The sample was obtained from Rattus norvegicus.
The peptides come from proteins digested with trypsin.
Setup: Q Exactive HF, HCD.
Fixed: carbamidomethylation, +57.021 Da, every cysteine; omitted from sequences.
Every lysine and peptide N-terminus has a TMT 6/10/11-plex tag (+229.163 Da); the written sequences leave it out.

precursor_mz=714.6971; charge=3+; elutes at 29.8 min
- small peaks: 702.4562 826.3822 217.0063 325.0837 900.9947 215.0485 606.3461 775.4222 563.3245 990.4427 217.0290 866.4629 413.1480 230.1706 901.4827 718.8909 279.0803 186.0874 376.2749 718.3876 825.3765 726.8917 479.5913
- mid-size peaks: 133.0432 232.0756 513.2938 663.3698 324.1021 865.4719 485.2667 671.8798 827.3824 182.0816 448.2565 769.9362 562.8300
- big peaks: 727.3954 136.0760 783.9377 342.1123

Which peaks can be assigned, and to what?
182.0816 [y1] | 342.1123 [y2] | 413.1480 [y3] | 702.4562 [b2] | 513.2938 [b5 2+] | 562.8300 [b6 2+] | 606.3461 [b7 2+] | 663.3698 [b8 2+] | 727.3954 [b9 2+] | 783.9377 [b10 2+] | 865.4719 [b11 2+] | 900.9947 [b12 2+] | 324.1021 [y2-H2O] | 718.3876 [b9-H2O 2+] | 718.8909 [b9-NH3 2+] | 775.4222 [b10-NH3 2+] | 232.0756 [internal AC] | 133.0432 [immonium C(cam)] | 136.0760 [immonium Y] | 230.1706 [whole tag]

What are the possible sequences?
KDHADVSNQLYACY
Match confidence: 0.99